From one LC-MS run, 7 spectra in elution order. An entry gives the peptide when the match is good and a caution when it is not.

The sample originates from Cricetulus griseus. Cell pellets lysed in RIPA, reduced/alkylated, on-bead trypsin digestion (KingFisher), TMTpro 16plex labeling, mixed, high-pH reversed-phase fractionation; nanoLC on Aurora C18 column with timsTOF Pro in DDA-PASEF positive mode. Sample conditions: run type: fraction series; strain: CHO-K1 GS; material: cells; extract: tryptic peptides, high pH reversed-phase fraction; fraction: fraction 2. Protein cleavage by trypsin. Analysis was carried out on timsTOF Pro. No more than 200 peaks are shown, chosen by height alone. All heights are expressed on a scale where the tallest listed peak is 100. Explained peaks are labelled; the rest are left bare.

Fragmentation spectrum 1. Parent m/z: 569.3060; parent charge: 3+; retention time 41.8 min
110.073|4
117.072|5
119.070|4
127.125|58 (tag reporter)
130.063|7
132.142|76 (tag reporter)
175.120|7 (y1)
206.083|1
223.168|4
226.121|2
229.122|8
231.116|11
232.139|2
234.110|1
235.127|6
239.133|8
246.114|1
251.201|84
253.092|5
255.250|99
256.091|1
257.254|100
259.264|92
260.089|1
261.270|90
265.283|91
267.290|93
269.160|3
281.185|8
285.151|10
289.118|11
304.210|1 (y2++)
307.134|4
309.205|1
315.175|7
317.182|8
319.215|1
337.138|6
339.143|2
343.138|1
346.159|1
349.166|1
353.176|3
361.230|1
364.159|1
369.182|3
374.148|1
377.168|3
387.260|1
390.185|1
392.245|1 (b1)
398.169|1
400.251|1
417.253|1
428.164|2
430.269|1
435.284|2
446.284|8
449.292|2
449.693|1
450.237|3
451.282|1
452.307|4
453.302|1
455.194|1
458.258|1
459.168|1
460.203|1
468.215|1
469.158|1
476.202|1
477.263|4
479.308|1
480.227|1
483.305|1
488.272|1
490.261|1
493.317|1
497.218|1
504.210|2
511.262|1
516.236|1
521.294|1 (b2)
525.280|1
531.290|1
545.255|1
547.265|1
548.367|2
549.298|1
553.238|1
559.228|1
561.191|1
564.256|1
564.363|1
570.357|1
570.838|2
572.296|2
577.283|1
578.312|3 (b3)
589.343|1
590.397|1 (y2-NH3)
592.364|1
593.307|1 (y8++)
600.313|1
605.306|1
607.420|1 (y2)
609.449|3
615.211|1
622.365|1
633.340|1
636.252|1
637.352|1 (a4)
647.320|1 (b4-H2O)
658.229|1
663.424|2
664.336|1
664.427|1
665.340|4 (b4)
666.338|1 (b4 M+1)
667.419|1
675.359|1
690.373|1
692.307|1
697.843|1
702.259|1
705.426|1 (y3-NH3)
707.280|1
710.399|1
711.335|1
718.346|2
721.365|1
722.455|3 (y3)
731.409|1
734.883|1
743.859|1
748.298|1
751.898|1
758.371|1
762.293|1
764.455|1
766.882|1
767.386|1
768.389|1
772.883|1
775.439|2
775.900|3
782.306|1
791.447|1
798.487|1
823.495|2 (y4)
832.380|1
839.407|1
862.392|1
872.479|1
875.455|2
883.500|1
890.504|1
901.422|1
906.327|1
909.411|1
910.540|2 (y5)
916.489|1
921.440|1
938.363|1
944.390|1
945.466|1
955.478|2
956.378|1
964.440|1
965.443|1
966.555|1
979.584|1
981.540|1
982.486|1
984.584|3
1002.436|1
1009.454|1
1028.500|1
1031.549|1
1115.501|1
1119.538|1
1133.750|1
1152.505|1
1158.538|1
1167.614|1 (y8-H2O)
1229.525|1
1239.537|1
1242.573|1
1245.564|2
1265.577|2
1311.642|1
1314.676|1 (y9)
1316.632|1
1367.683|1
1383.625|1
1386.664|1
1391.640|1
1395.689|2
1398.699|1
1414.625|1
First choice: (tmtpro)-SEGSMSTDK(tmtpro)R (fairly high, 90%)
Calculated mass: 1704.8962 Da

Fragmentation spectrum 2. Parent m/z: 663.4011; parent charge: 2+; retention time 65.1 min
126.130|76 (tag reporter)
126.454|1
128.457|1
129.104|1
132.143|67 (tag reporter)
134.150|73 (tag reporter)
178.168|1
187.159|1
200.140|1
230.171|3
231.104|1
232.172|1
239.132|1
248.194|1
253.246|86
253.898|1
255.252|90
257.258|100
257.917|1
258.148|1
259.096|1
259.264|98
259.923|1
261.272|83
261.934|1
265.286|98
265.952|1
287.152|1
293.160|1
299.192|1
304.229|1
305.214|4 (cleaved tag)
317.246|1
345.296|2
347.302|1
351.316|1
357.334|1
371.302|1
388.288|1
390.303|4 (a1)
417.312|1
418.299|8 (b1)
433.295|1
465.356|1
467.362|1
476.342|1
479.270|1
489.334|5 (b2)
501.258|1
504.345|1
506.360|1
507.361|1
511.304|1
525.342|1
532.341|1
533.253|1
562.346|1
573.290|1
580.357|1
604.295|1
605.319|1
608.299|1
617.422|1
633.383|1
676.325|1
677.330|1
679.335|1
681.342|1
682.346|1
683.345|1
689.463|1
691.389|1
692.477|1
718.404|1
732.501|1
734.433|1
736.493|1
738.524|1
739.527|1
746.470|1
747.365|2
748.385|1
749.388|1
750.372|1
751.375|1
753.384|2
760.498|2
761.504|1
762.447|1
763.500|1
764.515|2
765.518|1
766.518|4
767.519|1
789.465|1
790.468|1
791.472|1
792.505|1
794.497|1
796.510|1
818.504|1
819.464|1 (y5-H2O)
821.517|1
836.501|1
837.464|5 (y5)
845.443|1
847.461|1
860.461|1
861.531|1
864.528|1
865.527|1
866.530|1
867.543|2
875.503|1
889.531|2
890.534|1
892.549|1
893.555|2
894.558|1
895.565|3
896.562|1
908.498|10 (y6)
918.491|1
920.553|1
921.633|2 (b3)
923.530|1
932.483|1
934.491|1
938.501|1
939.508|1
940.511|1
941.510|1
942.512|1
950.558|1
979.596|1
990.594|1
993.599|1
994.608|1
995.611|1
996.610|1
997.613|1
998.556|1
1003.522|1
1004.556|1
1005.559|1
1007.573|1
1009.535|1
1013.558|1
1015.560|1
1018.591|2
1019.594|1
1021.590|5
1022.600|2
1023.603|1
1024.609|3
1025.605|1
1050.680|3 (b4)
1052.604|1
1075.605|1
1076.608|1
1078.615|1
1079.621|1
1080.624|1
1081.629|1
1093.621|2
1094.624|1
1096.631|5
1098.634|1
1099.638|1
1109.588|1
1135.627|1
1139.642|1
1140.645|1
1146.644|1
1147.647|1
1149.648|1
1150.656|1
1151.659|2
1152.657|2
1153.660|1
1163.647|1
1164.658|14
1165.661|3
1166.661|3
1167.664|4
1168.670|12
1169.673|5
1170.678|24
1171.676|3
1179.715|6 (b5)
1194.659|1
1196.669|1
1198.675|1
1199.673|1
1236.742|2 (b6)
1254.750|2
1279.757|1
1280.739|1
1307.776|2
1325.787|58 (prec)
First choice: (tmtpro)-IAK(tmtpro)EEGA (fairly high, 90%)
Calculated mass: 1324.7848 Da; Source protein: Large ribosomal subunit protein uL3 (Rpl3, A0A8C2MUL9); Organism: Cricetulus griseus

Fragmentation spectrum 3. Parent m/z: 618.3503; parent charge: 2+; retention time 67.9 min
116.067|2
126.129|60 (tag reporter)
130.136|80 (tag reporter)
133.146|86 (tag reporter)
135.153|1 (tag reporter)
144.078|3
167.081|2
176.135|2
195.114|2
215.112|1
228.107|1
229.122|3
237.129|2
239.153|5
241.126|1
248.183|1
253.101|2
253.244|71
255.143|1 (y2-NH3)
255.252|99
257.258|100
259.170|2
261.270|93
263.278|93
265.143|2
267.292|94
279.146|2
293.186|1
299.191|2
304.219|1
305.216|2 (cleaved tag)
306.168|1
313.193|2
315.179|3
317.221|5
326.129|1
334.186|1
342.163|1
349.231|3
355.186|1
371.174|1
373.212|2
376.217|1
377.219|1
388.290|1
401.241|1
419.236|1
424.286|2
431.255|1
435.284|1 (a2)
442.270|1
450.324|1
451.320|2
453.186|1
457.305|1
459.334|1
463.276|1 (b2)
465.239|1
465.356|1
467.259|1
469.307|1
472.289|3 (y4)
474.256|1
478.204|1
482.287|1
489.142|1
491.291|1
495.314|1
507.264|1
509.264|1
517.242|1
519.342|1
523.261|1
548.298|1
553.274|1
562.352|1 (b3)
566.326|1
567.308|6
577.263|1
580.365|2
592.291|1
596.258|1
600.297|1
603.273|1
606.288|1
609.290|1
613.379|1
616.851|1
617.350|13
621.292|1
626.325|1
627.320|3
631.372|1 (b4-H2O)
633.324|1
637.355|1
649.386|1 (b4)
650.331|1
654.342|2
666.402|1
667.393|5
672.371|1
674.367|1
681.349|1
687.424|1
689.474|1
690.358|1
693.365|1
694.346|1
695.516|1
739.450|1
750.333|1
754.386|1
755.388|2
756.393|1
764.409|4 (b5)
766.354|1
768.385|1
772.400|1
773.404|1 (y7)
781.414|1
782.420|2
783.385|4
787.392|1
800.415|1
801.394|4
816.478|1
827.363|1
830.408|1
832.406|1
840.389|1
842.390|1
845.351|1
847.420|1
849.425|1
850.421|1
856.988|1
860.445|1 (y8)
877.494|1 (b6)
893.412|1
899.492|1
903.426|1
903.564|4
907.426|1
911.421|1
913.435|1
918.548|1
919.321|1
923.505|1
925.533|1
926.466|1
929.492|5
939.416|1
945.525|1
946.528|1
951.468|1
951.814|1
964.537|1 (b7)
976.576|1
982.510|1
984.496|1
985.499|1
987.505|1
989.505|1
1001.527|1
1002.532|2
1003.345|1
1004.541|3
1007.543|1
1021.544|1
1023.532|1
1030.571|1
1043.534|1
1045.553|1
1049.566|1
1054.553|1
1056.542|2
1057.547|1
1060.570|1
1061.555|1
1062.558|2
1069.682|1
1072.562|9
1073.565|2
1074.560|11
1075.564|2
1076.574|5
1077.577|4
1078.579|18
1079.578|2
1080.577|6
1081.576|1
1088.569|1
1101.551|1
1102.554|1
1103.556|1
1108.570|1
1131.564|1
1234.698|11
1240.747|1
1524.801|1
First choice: (tmtpro)-ASVSDLSPR (fairly high, 90%)
Calculated mass: 1234.6842 Da; Source protein: Thyroid hormone receptor-associated protein 3 (Thrap3, A0A8C2LF43); Organism: Cricetulus griseus

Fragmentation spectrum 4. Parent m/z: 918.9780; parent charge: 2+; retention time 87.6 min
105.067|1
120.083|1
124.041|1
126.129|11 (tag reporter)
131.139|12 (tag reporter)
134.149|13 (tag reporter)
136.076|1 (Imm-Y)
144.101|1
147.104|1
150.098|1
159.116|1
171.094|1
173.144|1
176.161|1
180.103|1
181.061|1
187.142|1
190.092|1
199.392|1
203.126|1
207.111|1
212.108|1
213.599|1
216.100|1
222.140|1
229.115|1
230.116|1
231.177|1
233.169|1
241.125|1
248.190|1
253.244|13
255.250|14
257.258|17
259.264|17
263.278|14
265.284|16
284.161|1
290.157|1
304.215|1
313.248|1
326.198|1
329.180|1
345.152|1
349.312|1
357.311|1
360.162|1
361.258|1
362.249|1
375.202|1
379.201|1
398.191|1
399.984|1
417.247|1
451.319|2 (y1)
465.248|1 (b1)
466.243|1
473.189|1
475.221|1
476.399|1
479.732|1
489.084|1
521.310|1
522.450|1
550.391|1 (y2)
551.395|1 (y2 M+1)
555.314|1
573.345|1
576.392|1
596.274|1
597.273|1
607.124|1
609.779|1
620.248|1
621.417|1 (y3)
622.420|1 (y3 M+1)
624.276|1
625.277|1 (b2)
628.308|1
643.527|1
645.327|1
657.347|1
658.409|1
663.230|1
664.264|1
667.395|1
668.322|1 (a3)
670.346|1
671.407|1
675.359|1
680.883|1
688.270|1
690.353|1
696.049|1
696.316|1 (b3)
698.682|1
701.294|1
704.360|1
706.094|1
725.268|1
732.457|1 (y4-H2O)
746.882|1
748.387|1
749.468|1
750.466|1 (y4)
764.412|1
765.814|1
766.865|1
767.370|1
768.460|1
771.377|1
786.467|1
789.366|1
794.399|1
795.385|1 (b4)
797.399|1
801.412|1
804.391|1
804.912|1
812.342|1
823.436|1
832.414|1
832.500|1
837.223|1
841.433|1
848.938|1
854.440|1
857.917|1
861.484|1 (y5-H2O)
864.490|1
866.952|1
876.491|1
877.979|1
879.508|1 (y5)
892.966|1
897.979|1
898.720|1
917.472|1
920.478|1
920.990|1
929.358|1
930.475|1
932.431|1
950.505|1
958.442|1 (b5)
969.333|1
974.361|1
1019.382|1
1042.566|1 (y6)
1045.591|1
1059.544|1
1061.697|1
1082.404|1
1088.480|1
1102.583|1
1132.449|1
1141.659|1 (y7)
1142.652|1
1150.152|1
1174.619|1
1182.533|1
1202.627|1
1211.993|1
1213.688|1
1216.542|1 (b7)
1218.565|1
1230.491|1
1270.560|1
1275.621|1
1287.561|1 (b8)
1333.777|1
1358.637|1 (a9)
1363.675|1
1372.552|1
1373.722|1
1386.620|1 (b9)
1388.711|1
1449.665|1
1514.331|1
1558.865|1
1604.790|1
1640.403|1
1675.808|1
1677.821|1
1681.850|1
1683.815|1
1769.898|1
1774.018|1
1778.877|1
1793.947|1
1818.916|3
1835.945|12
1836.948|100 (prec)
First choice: (tmtpro)-C(cam)C(cam)AVYEEAVK(tmtpro) (fairly high, 90%)
Calculated mass: 1835.9407 Da

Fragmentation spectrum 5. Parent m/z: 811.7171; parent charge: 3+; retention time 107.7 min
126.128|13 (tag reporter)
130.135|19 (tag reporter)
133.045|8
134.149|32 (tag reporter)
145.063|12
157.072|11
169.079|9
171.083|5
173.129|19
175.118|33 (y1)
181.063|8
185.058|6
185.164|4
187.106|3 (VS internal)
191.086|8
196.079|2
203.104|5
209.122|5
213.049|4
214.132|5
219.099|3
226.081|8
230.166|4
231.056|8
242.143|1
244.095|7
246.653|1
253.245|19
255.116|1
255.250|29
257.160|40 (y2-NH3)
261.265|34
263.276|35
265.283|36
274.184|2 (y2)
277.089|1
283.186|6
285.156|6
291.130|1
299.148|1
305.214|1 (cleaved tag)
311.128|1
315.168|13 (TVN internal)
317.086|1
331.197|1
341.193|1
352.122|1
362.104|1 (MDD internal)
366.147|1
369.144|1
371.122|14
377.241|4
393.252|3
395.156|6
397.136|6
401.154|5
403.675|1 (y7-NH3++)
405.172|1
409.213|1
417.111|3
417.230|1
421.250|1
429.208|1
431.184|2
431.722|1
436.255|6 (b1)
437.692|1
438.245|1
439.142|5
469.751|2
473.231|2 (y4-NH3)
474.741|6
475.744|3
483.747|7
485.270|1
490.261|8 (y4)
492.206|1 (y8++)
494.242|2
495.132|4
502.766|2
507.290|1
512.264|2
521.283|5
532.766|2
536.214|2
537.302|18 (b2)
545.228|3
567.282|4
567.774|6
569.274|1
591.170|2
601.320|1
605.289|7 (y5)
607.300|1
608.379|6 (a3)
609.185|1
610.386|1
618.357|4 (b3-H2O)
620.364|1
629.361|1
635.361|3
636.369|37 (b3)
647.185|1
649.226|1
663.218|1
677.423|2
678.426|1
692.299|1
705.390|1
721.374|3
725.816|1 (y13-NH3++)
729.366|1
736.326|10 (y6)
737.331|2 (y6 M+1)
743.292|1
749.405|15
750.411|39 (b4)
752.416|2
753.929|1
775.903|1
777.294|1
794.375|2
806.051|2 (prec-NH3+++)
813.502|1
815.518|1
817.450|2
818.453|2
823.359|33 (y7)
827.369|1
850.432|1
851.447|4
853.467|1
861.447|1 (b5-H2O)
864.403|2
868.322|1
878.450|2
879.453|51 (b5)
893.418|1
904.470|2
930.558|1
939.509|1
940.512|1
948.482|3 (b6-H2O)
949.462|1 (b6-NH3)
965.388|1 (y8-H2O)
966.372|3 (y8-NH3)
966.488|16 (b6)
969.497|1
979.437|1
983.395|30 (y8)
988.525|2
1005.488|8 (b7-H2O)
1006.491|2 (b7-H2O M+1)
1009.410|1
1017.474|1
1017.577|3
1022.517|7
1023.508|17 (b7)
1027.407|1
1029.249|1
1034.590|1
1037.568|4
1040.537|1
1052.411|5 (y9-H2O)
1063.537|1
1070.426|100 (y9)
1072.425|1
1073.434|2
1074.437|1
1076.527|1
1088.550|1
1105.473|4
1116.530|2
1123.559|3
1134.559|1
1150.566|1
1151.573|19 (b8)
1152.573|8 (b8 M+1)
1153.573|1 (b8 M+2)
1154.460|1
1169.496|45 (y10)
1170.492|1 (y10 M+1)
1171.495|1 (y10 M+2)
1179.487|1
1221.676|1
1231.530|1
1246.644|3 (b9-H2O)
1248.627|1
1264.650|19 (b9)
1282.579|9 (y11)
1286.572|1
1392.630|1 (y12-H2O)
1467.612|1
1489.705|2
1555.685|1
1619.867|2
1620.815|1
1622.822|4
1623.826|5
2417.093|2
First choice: (tmtpro)-MTVNESGQLVSC(cam)SMDDTVR (high, 99%)
Calculated mass: 2432.1306 Da

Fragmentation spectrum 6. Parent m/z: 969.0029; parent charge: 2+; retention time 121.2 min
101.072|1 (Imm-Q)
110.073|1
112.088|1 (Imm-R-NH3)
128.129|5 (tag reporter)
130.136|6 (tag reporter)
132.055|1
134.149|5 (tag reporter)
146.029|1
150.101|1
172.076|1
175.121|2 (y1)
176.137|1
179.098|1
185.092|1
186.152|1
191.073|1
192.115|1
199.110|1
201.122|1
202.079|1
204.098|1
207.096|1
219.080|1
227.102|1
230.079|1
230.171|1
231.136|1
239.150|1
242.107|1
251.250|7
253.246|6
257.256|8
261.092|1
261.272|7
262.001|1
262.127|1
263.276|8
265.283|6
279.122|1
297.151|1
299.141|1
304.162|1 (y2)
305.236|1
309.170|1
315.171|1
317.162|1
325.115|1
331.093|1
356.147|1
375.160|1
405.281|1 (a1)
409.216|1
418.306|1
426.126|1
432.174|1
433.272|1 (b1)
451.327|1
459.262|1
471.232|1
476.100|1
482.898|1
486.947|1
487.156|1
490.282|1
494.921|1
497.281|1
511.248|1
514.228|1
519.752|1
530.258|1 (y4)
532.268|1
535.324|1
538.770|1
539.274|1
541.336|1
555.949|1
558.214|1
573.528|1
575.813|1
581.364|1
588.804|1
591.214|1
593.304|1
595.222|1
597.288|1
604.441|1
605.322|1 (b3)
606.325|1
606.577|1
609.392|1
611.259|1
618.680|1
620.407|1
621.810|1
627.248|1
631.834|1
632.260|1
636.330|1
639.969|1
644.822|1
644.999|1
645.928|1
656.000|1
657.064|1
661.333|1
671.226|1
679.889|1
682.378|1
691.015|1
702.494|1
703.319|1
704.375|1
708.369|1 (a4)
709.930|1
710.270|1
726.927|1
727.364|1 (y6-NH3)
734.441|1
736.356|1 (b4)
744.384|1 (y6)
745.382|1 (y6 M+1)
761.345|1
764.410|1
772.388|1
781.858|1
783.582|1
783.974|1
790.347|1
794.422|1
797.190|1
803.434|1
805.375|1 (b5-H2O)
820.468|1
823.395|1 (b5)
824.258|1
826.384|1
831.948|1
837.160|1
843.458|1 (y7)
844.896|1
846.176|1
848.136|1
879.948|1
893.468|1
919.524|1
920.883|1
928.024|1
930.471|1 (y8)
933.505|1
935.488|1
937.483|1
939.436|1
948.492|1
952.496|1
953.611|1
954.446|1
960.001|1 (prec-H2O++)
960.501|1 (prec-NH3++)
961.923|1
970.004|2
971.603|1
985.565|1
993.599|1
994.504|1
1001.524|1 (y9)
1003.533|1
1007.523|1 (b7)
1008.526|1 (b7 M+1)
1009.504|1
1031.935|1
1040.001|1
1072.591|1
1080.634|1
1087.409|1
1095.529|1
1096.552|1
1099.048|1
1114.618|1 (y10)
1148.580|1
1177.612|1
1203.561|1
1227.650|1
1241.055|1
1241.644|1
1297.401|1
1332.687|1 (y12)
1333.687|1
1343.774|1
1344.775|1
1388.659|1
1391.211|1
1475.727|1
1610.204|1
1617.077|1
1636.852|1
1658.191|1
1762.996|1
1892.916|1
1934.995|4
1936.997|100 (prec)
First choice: (tmtpro)-QGDMSLASVLTPEER (low, 60%); or something else (low, 40%)

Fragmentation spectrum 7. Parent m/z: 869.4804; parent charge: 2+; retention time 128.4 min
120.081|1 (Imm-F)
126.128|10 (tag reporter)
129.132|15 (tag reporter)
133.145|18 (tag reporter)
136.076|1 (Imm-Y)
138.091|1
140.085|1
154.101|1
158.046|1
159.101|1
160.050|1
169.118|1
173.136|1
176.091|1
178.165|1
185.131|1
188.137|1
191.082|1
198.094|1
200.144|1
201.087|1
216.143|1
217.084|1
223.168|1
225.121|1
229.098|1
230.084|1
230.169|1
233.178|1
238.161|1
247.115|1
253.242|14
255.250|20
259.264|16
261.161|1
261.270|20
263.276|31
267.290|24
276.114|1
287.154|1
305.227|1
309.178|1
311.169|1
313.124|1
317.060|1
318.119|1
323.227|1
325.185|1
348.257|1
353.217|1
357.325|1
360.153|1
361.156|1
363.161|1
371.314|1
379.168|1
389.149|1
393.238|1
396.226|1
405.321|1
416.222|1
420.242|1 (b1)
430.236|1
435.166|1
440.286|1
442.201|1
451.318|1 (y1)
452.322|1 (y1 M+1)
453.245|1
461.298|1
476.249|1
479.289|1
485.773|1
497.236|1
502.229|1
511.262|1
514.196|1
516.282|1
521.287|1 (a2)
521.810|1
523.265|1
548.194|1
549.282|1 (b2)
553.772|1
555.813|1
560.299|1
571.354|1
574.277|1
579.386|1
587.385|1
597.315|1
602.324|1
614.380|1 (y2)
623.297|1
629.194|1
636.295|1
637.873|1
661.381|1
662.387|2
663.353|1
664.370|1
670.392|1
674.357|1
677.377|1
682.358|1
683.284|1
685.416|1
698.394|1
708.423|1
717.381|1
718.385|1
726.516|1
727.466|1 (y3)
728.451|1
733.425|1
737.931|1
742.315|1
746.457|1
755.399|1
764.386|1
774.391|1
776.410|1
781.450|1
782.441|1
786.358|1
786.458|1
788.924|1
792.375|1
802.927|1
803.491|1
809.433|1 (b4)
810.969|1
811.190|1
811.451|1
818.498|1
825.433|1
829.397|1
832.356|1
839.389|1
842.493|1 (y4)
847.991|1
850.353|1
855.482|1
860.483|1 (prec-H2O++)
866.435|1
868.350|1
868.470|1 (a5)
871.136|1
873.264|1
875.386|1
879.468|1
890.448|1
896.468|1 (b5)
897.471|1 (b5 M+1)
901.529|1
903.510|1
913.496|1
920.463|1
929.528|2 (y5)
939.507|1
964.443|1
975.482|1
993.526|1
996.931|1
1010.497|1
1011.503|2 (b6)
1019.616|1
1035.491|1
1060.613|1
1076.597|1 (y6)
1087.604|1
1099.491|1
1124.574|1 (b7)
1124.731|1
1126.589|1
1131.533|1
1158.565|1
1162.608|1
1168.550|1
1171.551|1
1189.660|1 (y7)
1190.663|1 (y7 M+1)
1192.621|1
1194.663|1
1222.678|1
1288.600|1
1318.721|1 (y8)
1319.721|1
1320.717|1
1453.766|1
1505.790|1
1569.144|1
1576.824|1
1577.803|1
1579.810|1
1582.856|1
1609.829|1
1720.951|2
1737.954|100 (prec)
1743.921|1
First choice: (tmtpro)-DELFSDIYK(tmtpro) (fairly high, 90%)
Calculated mass: 1736.9482 Da; Source protein: Translationally-controlled tumor protein (Tpt1, A0A8C2MTK2); Organism: Cricetulus griseus